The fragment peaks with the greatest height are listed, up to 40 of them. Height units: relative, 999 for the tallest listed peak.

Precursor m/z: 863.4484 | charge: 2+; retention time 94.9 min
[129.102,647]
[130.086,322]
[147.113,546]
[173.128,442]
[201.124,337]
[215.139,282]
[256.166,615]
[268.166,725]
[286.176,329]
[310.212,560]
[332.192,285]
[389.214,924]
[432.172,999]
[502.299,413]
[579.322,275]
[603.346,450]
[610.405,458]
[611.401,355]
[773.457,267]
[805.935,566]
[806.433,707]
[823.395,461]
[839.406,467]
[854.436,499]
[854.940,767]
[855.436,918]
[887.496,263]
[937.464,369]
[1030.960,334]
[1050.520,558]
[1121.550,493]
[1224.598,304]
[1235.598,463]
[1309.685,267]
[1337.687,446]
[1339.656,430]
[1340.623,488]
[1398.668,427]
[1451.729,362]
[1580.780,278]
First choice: DRSSFFVNGLTLGGQK (99%)
Mods: none; Formula: C76H120N22O24; Calculated monoisotopic mass: 1724.8846 Da; Mass error: -1.4 ppm; Intensity explained: 47%; Taxon: Mus musculus; Precursor neutral mass: 1724.882 Da
Ion assignments:
- y(1)-H2O, 129.102
- y(1)-NH3, 130.086
- y(1), 147.113
- y(3), 332.192
- y(4), 389.214
- y(5), 502.299
- y(6), 603.346
- y(8), 773.457
- y(15)^2+, 805.935
- y(15)^2+ isotope, 806.433
- b(7), 839.406
- parent-NH3^2+, 854.940
- parent-NH3^2+ isotope, 855.436
- y(9), 887.496
- b(11), 1224.598
- a(12), 1309.685
- b(12), 1337.687
- b(14), 1451.729

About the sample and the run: This sample is of Mus musculus origin. Retinal proteomes of inherited retinal degeneration mouse models were compared with age- and sex-matched wild-type mice to find shared disease pathways and possible drug targets in retinitis pigmentosa. This set holds the rd10 cohort reared in darkness to postnatal day 28, then moved to cyclic light and sampled at postnatal day 38, with 6 rd10 and 6 wild-type retinas analysed by data-dependent acquisition. Conditions of this sample: material: retina; genotype: Pde6b rd10 homozygous; health: retinitis pigmentosa model; time: postnatal day 38; setting: dark rearing to postnatal day 28, then cyclic light rearing for 9 days; sex: male. Digestion protease: trypsin. Acquired on Q Exactive with HCD.